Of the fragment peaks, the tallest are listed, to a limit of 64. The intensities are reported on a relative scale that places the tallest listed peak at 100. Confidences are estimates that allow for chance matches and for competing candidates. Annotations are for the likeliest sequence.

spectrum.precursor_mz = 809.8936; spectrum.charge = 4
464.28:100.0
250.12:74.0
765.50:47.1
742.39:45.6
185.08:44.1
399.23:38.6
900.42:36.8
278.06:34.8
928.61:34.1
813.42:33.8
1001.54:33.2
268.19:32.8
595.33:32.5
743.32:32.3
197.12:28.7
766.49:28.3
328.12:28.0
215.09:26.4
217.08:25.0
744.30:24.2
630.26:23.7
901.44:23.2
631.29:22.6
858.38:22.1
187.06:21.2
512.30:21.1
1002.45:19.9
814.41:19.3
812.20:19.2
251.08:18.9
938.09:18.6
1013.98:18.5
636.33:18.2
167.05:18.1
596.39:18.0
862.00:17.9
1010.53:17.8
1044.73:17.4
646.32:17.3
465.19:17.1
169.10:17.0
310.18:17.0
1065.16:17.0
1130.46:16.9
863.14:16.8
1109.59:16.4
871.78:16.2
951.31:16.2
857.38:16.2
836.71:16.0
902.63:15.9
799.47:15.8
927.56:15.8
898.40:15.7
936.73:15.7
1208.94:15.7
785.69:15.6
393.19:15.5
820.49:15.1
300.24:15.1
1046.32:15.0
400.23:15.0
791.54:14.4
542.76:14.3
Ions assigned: 268.19 y(2) | 464.28 y(4) | 595.33 y(5) | 742.39 y(6) | 813.42 y(7) | 900.42 y(8) | 1001.54 y(9) | 1130.46 y(10) | 278.06 b(2) | 785.69 b(14)^2+ | 1010.53 b(18)^2+ | 646.32 b(6)-H2O | 1109.59 b(20)-H2O^2+ | 250.12 a(2) or y(2)-H2O | 636.33 b(11)^2+ or a(6) | 465.19 y(4) iso1 | 814.41 y(7) iso1 | 901.44 y(8) iso1 | 1002.45 y(9) iso1
Putative peptide: NYSEGLTMHTHIVSTSNFSETSAFMPVLK[+8.0142] (almost certain, 99%)
Modified residues: a heavy SILAC label on K29; Calculated mass: 3235.5409 Da; Share of listed intensity explained: 39%; Backbone bonds with an ion: 11 of 28; From protein: Protein transport protein Sec31A (SEC31A, O94979); Protein's organism: Homo sapiens; Order not shown by the fragments: N1-Y2, S3-S14, T15-F18, P26-V27, L28-K29

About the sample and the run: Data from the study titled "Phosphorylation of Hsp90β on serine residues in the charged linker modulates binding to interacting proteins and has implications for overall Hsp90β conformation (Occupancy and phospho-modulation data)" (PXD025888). Sampled organism(s): Homo sapiens. Spectra from Orbitrap Fusion. Low-resolution MS/MS; allow 0.5 m/z on fragment masses.